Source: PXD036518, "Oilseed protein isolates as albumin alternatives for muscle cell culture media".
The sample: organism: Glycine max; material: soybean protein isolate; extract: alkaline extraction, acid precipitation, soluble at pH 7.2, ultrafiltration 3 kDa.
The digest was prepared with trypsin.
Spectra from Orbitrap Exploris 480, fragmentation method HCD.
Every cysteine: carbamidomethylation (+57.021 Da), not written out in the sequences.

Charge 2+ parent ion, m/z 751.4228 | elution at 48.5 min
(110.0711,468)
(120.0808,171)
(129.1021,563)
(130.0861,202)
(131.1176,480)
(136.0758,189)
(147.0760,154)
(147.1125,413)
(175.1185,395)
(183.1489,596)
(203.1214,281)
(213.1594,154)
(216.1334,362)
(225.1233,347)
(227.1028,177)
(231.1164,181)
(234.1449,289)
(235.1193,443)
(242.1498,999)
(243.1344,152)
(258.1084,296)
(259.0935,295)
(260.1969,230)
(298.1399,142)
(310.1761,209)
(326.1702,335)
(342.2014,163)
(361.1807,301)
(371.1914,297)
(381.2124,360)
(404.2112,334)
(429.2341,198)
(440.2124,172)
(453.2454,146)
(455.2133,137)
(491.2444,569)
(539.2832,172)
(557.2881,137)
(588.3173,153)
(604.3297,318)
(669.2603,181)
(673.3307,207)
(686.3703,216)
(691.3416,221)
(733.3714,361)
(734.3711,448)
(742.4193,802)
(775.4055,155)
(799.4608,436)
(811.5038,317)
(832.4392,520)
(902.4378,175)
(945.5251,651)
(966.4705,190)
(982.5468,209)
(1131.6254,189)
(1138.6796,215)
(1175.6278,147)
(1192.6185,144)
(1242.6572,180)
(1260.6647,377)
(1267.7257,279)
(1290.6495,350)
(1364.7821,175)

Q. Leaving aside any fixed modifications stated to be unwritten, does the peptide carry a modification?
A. Negative.

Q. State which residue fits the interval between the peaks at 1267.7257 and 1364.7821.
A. The residue matching the gap of 97.0564 is proline (P), residue mass 97.0528.

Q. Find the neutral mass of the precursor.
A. By the relation M = (m/z − 1.00728) × 2, M is 1500.831 Da.

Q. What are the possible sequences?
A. HPEIDVPNLQVIK (confidence 99%)

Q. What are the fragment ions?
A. 110.07 immonium H; 129.10 y_1-H2O; 130.09 y_1-NH3; 147.11 y_1; 235.12 b_2; 260.20 y_2; 453.25 int. PNLQ; 455.21 int. PEID; 673.33 b_6-H2O; 691.34 b_6; 742.42 parent-H2O^2; 811.50 y_7; 902.44 b_8; 1138.68 y_10; 1242.66 b_11; 1267.73 y_11; 1364.78 y_12